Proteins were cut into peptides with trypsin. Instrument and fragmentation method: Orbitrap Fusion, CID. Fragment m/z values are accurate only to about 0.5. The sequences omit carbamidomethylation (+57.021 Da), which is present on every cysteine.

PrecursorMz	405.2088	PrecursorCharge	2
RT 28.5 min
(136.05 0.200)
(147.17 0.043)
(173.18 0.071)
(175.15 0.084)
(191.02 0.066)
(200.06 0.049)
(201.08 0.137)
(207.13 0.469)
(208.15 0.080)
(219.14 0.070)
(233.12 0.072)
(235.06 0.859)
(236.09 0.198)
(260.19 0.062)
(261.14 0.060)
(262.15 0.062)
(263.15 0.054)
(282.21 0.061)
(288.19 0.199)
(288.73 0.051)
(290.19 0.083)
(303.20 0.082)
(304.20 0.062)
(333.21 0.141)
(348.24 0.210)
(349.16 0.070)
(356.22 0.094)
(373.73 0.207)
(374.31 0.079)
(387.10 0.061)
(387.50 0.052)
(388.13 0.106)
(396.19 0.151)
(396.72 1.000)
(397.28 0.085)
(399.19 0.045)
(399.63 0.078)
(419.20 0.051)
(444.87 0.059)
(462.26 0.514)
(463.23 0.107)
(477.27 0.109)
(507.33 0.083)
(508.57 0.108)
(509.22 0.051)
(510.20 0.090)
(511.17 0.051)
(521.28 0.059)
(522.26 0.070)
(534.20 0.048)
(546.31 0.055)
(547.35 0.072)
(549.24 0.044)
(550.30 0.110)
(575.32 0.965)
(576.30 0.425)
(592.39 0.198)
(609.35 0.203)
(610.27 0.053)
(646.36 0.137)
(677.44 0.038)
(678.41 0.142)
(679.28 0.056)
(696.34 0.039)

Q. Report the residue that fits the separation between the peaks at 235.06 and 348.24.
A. The step is 113.18; leucine or isoleucine (L/I) has residue mass 113.08 and matches it.

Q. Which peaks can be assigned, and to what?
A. 175.15 is y(1) +R, 262.15 is y(2) +S, 333.21 is y(3) +A, 462.26 is y(4) +E, 575.32 is y(5) +I, 288.19 is y(5)^2+, 646.36 is y(6) +A, 235.06 is b(2) +YA, 348.24 is b(3) +I, 477.27 is b(4) +E, 207.13 is a(2), 396.19 is parent-18^2+, 463.23 is y(4) isotope, 576.30 is y(5) isotope

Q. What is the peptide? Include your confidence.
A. YAIEASR
ID confidence: 0.99

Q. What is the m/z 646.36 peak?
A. m/z 646.36 is due to y(6), that is, the last 6 residues (AIEASR), charge 1+.

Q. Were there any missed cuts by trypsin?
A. Zero missed sites.